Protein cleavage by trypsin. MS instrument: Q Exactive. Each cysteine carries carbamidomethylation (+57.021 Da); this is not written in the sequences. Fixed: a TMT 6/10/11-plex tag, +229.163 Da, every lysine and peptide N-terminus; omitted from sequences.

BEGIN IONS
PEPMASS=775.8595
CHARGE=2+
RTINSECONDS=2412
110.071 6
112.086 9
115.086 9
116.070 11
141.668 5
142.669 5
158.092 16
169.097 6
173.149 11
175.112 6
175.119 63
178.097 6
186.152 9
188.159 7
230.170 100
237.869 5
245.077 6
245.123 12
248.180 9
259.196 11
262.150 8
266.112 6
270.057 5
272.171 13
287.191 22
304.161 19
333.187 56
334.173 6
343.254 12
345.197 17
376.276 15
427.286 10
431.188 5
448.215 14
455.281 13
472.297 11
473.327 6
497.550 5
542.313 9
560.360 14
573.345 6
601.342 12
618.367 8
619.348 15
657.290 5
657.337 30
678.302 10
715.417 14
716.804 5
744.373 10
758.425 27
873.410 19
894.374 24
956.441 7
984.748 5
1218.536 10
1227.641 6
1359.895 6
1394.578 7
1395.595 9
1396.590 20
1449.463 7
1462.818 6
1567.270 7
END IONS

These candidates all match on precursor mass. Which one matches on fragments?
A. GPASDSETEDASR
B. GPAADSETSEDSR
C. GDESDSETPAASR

A: GPASDSETEDASR.

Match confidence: confident
Ions assigned: imm(R-NH3) 112.086 | y1-NH3 158.092 | internal PA 169.097 | y1 175.119 | intact tag 230.170 | internal ED 245.077 | y2-NH3 245.123 | a1 259.196 | y2 262.150 | b1 287.191 | y3 333.187 | a3 427.286 | y4-NH3 431.188 | y4 448.215 | b3 455.281 | b4 542.313 | b5 657.337 | y6 678.302 | b6 744.373 | b7 873.410 | y8 894.374 | b8-H2O 956.441 | b10 1218.536